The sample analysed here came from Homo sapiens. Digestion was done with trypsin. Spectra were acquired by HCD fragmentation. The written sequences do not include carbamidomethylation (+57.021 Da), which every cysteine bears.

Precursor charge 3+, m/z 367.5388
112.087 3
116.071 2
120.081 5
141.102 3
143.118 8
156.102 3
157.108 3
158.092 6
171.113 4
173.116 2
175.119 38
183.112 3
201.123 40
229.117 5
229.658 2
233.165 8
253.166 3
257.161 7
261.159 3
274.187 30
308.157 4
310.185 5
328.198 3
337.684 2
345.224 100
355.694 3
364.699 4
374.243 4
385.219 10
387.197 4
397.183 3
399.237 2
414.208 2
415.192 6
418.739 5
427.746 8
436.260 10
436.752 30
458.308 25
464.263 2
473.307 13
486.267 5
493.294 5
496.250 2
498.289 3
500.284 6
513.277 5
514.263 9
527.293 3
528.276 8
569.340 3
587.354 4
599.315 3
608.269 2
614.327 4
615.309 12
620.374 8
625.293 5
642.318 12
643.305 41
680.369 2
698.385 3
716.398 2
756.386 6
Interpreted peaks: 112.087 [imm. R-NH3]; 143.118 [int(AV-CO)]; 157.108 [y1-H2O]; 158.092 [y1-NH3]; 171.113 [int(AV)]; 173.116 [y3^2]; 175.119 [y1]; 201.123 [a2]; 229.117 [b2]; 229.658 [y4^2]; 257.161 [y2-NH3]; 274.187 [y2]; 328.198 [y3-NH3]; 345.224 [y3]; 385.219 [b3]; 397.183 [int(RQ(+0.98)E-H2O)]; 399.237 [int(LRQ(+0.98))]; 415.192 [int(RQ(+0.98)E)]; 427.746 [y7-H2O^2]; 436.752 [y7^2]; 458.308 [y4]; 486.267 [a4]; 493.294 [y8^2]; 496.250 [b4-H2O]; 514.263 [b4]; 528.276 [int(LRQ(+0.98)E)]; 569.340 [y5-H2O]; 587.354 [y5]; 615.309 [a5]; 625.293 [b5-H2O]; 643.305 [b5]; 698.385 [y6-H2O]; 716.398 [y6]; 756.386 [b6]
Ranking:
1. DLRQ(+0.98)ELAVR: 99%
Error: -3.6 ppm; Share of listed intensity explained: 77%; Bonds covered: 8 of 8; Protein match: Nuclear distribution protein nudE-like 1 (NDEL1, Q9GZM8); Precursor neutral mass: 1099.595 Da